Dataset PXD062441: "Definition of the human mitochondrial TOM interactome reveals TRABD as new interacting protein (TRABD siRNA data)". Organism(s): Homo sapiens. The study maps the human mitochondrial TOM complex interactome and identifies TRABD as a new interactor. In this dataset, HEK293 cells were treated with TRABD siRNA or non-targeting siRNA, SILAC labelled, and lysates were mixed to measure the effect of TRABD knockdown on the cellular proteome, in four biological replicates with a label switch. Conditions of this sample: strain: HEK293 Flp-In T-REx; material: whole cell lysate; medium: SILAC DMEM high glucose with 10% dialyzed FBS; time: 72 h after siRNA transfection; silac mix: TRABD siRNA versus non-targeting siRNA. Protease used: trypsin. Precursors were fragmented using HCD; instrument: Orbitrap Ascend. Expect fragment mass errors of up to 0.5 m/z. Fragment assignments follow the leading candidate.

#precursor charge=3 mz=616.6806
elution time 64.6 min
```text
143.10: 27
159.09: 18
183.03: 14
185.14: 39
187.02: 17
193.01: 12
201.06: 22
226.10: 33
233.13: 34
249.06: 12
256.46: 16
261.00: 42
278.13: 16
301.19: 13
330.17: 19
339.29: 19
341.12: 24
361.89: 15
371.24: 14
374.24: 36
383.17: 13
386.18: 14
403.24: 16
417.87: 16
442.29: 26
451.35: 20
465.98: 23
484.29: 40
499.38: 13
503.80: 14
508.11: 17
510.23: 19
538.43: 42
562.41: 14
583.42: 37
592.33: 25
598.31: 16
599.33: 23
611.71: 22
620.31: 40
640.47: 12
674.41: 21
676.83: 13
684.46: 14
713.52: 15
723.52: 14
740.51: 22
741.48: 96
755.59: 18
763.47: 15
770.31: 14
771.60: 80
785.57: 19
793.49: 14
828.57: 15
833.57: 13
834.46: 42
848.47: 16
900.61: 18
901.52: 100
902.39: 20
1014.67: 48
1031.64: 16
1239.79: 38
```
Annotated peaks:
m/z 185.14: y1
m/z 371.24: y2
m/z 484.29: y3
m/z 583.42: y4
m/z 684.46: y5
m/z 741.48: y6
m/z 901.52: y7
m/z 451.35: y7++
m/z 1014.67: y8
m/z 508.11: y8++
m/z 1239.79: y10
m/z 620.31: y10++
m/z 676.83: y11++
m/z 834.46: b7
m/z 417.87: b7++
m/z 723.52: y6-H2O
m/z 442.29: y7-H2O++
m/z 159.09: W immonium
m/z 902.39: y7 iso1
Likeliest peptide: VK[+8.0142]PYLPQIC[+57.0215]GTVLWR[+10.0083] (99%)
Modifications: a heavy SILAC label on K2, carbamidomethylation on C9 and a heavy SILAC label on R15; Elemental formula: C74[13C]12H136N16[15N]6O20S; Precursor error: -2.5 ppm; Explained intensity: 41%; Bond coverage: 10 of 14; Species: Homo sapiens; Precursor neutral mass: 1847.020 Da